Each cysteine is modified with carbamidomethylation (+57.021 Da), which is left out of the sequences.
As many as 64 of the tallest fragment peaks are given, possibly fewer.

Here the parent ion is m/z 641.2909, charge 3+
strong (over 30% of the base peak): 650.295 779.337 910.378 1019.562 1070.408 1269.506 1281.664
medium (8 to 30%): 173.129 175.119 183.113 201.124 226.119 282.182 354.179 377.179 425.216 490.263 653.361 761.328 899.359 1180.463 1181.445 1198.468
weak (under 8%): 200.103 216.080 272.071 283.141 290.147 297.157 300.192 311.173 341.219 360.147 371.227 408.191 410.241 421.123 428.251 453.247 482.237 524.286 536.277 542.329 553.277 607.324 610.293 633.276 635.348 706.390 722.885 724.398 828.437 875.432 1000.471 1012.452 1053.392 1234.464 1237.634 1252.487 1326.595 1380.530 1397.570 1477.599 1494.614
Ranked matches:
#1 VTVAGPQAQCMECLSDR (confidence 99%)
Elemental formula: C76H128N24O28S3
Theoretical neutral mass: 1920.8492 Da
Matched intensity: 69%
Precursor neutral mass: 1920.851 Da
Interpreted peaks: 173.129 is a2, 175.119 is y1, 183.113 is b2-H2O, 200.103 is QA internal, 201.124 is b2, 226.119 is PQ internal, 282.182 is b3-H2O, 283.141 is GPQ internal, 290.147 is y2, 297.157 is PQA internal, 300.192 is b3, 354.179 is AGPQ internal, 371.227 is b4, 377.179 is y3, 410.241 is b5-H2O, 421.123 is CME internal, 425.216 is PQAQ internal, 428.251 is b5, 490.263 is y4, 635.348 is b7-H2O, 650.295 is y5, 653.361 is b7, 706.390 is b8-H2O, 724.398 is b8, 761.328 is y6-H2O, 779.337 is y6, 910.378 is y7, 1070.408 is y8, 1180.463 is y9-H2O, 1181.445 is y9-NH3, 1198.468 is y9, 1252.487 is y10-NH3, 1269.506 is y10, 1380.530 is y11-NH3, 1397.570 is y11, 1477.599 is y12-NH3, 1494.614 is y12

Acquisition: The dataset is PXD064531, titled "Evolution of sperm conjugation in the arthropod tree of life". The peptides result from digestion with trypsin. The instrument in this experiment was Orbitrap Fusion Lumos.